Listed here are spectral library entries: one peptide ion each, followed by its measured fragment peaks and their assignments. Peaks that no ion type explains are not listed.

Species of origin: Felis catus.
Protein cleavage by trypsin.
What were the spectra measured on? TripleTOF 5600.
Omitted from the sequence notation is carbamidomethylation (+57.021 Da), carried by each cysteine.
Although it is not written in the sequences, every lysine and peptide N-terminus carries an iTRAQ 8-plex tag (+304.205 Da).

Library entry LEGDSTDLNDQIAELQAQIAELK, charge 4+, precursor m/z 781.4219
314.170 16 (IAE internal)
418.290 75 (b1+)
451.316 100 (y1+)
547.345 17 (b2+)
564.408 44 (y2+)
675.443 12 (y3-H2O+)
693.439 28 (y3+)
719.388 30 (b4+)
764.470 52 (y4+)
877.553 14 (y5+)
889.463 12 (b6-H2O+)
907.474 16 (b6+)
1022.492 38 (b7+)
1135.591 15 (b8+)
Match confidence: 99%